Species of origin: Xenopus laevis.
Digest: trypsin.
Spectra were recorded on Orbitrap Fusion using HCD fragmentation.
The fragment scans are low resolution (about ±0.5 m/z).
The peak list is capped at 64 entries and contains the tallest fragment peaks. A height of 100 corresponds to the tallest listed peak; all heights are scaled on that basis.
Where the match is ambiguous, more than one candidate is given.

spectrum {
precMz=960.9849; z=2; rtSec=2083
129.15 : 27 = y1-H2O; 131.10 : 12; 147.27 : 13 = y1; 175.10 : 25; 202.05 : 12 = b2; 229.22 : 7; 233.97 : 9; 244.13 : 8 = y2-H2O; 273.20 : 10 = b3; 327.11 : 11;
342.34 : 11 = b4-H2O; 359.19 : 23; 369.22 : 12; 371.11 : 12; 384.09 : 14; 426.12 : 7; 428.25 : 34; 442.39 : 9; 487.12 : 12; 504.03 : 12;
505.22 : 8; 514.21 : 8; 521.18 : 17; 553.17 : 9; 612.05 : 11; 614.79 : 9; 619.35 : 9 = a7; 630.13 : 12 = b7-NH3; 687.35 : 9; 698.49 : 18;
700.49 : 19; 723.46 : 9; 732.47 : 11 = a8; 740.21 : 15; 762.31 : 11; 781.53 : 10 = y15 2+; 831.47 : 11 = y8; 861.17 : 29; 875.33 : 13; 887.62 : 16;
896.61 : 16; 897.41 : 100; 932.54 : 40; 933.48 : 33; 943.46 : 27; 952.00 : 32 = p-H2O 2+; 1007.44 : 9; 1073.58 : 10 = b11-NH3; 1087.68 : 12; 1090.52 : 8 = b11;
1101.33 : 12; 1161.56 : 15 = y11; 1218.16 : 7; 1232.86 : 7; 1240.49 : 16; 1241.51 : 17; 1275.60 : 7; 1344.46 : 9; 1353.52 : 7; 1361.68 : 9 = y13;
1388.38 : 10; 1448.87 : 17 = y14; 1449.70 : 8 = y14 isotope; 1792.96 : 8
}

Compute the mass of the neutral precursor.
1919.955 Da, the result of (m/z minus 1.00728) times 2.

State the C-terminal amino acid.
Lysine, symbol K.

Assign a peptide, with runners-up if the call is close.
SNASLSSLTDNRVAGVSDK
Match confidence: high
Also possible: nothing close

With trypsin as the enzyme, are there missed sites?
n = 1; after R12.

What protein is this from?
Coilin (coil, Q09003), residues 327 to 345 (other genes whose proteins hold it: 1).

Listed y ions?
y1, y8, y11, y13, y14 and y15.